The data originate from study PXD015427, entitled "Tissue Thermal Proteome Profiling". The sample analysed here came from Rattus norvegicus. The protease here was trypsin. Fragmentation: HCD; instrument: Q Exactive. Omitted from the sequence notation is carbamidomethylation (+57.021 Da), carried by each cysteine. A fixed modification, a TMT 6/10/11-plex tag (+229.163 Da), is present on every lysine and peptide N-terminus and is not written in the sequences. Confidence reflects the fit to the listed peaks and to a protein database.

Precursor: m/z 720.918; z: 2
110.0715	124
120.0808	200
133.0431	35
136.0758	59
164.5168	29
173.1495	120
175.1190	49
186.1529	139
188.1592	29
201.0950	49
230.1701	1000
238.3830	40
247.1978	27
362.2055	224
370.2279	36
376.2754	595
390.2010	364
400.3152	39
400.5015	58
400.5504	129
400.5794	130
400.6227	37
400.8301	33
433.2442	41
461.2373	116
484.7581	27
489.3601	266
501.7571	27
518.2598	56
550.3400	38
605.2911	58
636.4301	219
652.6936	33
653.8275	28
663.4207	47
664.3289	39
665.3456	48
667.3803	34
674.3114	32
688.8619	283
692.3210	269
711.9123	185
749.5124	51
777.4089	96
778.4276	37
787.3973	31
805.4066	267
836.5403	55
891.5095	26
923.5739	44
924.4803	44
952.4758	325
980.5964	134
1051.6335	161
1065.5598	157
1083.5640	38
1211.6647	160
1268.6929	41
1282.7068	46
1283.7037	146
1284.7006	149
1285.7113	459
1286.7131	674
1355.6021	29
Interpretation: CAGSSLFLK
Probability: 0.99
Elemental formula: C59[13C]8H111N13[15N]2O17S; Theoretical neutral mass: 1439.8212 Da; Share of listed intensity explained: 59%; Bond coverage: 8 of 8; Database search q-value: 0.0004; Observed mass: 1439.821 Da
Assigned peaks: 120.08 imm(F); 133.04 imm(C(cam)); 230.17 intact tag; 362.21 a1; 376.28 y1; 390.20 b1; 433.24 a2; 461.24 b2; 489.36 y2; 518.26 b3; 605.29 b4; 636.43 y3; 664.33 a5; 674.31 b5-H2O; 692.32 b5; 711.91 parent-H2O 2+; 749.51 y4; 777.41 a6; 787.40 b6-H2O; 805.41 b6; 836.54 y5; 923.57 y6; 924.48 a7; 952.48 b7; 980.60 y7; 1051.63 y8; 1065.56 b8